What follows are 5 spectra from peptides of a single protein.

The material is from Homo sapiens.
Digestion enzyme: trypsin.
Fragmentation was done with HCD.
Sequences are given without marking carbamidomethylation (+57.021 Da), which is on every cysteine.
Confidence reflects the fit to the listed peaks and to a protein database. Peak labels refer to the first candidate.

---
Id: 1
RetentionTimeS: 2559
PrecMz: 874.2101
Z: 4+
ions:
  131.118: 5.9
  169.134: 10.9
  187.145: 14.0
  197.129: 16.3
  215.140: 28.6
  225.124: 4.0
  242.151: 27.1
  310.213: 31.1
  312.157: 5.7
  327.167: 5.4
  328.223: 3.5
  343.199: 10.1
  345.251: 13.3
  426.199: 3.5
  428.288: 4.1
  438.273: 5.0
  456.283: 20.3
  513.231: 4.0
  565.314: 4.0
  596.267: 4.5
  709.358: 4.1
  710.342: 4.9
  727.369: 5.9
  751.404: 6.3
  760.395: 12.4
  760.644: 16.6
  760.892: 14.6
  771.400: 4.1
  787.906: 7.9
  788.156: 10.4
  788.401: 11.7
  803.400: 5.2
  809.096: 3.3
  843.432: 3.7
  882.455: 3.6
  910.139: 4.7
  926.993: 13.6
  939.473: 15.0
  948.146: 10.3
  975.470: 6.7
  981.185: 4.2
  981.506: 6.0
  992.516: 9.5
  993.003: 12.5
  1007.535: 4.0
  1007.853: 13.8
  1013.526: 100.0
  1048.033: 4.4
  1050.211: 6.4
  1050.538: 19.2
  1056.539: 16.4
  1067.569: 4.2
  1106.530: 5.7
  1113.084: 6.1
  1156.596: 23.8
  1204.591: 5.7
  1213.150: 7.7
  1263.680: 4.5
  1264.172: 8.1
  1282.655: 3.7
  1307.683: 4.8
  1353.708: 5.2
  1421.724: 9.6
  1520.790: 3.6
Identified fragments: y5 = 565.314, y7 +SV = 751.404, y8 +M = 882.455, y9 +G = 939.473, y10 +K = 1067.569, y12 +SQ = 1282.655, y13 +A = 1353.708, y18 2+ = 926.993, y19 2+ +M = 992.516, y20 2+ +Q = 1056.539, y21 2+ +L = 1113.084, y22 2+ +S = 1156.596, y22 3+ = 771.400, y23 2+ +I = 1213.150, y23 3+ = 809.096, y24 2+ +T = 1263.680, y27 2+ +DNS = 1421.724, y27 3+ = 948.146, y28 3+ +V = 981.185, y29 3+ +P = 1013.526, b2 +LT = 215.140, b3 +L = 328.223, b4 +Q = 456.283, b30 3+ = 1050.538, y20-NH3 2+ = 1048.033, b2-H2O = 197.129, b3-H2O = 310.213, b4-H2O = 438.273, a2 = 187.145, a4 = 428.288, internal LQ = 242.151, internal PVD = 312.157, internal TLQ = 343.199, internal PVDN = 426.199, internal PVDNS = 513.231, y24 2+ isotope = 1264.172
Top hit: LTLQPVDNSTISLQMGTNKVASQKGMSVYGLGR 0.99

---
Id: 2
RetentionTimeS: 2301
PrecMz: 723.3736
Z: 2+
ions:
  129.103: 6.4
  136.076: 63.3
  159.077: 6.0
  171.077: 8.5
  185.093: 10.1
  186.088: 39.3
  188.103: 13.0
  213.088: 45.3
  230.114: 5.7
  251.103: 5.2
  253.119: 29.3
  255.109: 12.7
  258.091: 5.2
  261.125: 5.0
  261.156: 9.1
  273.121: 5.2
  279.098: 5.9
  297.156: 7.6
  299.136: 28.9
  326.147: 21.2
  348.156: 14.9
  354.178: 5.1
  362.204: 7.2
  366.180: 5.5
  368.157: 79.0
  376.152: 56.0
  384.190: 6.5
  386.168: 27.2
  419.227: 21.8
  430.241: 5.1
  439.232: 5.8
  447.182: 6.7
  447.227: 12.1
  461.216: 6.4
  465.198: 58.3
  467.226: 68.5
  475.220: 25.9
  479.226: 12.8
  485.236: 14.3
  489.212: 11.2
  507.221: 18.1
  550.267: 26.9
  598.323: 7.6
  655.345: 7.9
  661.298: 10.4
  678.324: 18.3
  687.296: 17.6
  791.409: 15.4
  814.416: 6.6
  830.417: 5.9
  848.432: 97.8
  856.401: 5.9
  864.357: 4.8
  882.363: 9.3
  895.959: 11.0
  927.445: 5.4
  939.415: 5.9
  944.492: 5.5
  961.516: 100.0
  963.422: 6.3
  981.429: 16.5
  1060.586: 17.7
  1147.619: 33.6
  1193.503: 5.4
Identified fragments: y2 +NK = 261.156, y3 +T = 362.204, y4 +G = 419.227, y5 +M = 550.267, y6 +Q = 678.324, y7 +L = 791.409, y8 +G = 848.432, y9 +I = 961.516, y10 +V = 1060.586, y11 +S = 1147.619, b2 +[Acetyl]-AG = 171.077, b3 +Q = 299.136, b4 +S = 386.168, b5 +V = 485.236, b6 +I = 598.323, b7 +G = 655.345, y1-H2O = 129.103, y6-NH3 = 661.298, y8-H2O = 830.417, y9-NH3 = 944.492, b4-H2O = 368.157, b5-H2O = 467.226, internal GT = 159.077, internal GQ = 186.088, internal GQS-H2O = 255.109, internal GQS = 273.121
Top hit: [Acetyl]-AGQSVIGLQMGTNK 0.99

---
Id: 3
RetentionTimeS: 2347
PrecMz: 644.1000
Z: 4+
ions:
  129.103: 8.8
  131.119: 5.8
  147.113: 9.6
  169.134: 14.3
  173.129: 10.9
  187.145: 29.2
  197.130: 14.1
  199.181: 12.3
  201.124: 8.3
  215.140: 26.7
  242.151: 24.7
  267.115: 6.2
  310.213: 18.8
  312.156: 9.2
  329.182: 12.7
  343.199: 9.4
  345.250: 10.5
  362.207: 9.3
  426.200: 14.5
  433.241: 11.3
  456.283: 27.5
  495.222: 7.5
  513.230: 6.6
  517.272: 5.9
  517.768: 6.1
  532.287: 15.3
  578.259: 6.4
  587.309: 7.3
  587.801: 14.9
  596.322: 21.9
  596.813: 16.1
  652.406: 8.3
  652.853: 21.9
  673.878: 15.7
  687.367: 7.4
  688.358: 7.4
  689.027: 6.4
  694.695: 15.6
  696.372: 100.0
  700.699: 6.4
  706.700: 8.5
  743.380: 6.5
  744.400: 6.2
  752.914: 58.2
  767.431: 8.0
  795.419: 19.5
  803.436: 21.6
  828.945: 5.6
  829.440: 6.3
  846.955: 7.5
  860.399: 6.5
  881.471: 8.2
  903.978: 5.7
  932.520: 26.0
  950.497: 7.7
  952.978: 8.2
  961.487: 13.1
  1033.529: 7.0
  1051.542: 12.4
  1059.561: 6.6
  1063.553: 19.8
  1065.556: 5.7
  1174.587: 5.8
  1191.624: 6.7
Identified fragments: y1 +K = 147.113, y3 +SQ = 362.207, y4 +A = 433.241, y9 = 932.520, y10 +M = 1063.553, y10 2+ = 532.287, y11 +Q = 1191.624, y11 2+ = 596.322, y12 2+ +L = 652.853, y13 2+ +S = 696.372, y14 2+ +I = 752.914, y15 2+ +T = 803.436, y16 2+ +S = 846.955, y17 2+ +N = 903.978, y18 2+ +D = 961.487, y20 2+ +PV = 1059.561, y20 3+ = 706.700, b2 +LT = 215.140, b4 +LQ = 456.283, b6 +PV = 652.406, b7 +D = 767.431, b8 +N = 881.471, y1-H2O = 129.103, y11-NH3 = 1174.587, y11-H2O 2+ = 587.309, y11-NH3 2+ = 587.801, y13-H2O 2+ = 687.367, y14-NH3 2+ = 744.400, y18-NH3 2+ = 952.978, b2-H2O = 197.130, b3-H2O = 310.213, b9-H2O = 950.497, b10-H2O = 1051.542, a2 = 187.145, internal IS-CO = 173.129, internal IS = 201.124, internal LQ = 242.151, internal PVD = 312.156, internal SLQ = 329.182, internal TLQ = 343.199, internal PVDN = 426.200, internal PVDNS = 513.230
Top hit: LTLQPVDNSTISLQMGTNKVASQK 0.90

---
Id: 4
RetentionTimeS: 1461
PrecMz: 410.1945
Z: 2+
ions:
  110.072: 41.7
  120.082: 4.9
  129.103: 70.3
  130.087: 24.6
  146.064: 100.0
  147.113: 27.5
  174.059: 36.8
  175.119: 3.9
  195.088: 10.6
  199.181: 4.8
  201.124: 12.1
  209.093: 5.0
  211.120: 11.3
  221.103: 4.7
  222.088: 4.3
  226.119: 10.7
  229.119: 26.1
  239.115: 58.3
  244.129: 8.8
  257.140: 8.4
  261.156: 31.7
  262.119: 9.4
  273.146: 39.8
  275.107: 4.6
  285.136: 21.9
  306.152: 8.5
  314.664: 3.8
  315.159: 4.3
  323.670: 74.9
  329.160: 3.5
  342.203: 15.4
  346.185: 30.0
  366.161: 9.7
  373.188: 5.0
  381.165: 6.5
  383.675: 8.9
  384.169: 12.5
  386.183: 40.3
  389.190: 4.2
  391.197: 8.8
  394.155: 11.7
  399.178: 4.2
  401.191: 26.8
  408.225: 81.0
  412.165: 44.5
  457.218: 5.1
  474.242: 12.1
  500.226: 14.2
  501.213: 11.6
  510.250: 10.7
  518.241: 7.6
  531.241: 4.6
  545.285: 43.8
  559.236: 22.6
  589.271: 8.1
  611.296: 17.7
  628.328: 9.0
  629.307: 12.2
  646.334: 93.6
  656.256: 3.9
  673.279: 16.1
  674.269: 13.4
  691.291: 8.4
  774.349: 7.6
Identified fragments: y1 +K = 147.113, y2 +N = 261.156, y3 +F = 408.225, y4 +H = 545.285, y4 2+ = 273.146, y5 +T = 646.334, y5 2+ = 323.670, b1 +[Acetyl]-M = 174.059, b2 +T = 275.107, b3 +H = 412.165, b4 +F = 559.236, b5 +N = 673.279, y1-H2O = 129.103, y1-NH3 = 130.087, y2-NH3 = 244.129, y3-NH3 = 391.197, y5-H2O = 628.328, y5-NH3 = 629.307, y5-H2O 2+ = 314.664, y5-NH3 2+ = 315.159, b3-H2O = 394.155, b5-NH3 = 656.256, a1 = 146.064, a3 = 384.169, a4 = 531.241, precursor-H2O 2+ = 401.191, internal TH-CO = 211.120, internal TH-H2O = 221.103, internal TH = 239.115, internal HF-CO = 257.140, internal FN = 262.119, internal HF = 285.136, internal THF = 386.183, internal HFN = 399.178, internal THFN = 500.226, imm H = 110.072, imm F = 120.082
Top hit: [Acetyl]-MTHFNK 0.98

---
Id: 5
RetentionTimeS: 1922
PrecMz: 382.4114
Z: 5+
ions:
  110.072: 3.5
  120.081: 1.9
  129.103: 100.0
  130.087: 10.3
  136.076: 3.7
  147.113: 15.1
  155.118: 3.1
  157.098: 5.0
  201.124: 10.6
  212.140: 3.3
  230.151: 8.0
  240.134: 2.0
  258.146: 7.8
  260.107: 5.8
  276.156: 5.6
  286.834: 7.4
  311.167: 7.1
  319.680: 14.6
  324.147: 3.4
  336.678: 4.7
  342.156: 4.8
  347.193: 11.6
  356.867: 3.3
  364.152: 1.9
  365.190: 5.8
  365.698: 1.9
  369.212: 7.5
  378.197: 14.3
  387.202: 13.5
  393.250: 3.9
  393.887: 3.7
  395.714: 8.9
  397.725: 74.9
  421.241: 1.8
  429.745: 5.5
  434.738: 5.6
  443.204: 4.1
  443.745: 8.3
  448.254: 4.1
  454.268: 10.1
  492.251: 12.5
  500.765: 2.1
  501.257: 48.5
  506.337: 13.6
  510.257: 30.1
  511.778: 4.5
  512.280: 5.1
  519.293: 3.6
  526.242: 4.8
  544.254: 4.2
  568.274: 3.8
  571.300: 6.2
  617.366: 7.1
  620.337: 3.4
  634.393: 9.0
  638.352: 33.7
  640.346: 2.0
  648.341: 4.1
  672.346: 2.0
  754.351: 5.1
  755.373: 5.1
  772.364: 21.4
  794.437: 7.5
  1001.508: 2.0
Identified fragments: y1 +K = 147.113, y2 +E = 276.156, y3 +A = 347.193, y4 +Y = 510.257, y5 +K = 638.352, y5 2+ = 319.680, y6 2+ +V = 369.212, y7 +G = 794.437, y7 2+ = 397.725, y8 2+ +I = 454.268, y9 2+ +D = 511.778, b2 +TK = 230.151, b5 +GFH = 571.300, b6 +T = 672.346, b6 2+ = 336.678, b7 2+ +T = 387.202, b8 2+ +I = 443.745, b9 +D = 1001.508, b9 2+ = 501.257, y1-H2O = 129.103, y1-NH3 = 130.087, y2-H2O = 258.146, y4-H2O = 492.251, y5-H2O = 620.337, y5-NH3 2+ = 311.167, b2-H2O = 212.140, b7-H2O 2+ = 378.197, b8-H2O 2+ = 434.738, internal GV = 157.098, internal GFH = 342.156, internal YAE = 364.152, internal GFHT = 443.204, internal GVKY = 448.254, imm H = 110.072, imm F = 120.081, imm Y = 136.076, y9 2+ isotope = 512.280
Top hit: TKGFHTTIDIGVKYAEK 0.99

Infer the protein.
Calponin-3 (CNN3, Q15417).

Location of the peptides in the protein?
MTHFNK (1-6), TKGFHTTIDIGVKYAEK (131-147), AGQSVIGLQMGTNK (159-172), LTLQPVDNSTISLQMGTNKVASQK (233-256), LTLQPVDNSTISLQMGTNKVASQKGMSVYGLGR (233-265).

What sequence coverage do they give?
Sequence coverage: 70/329 residues, 21%.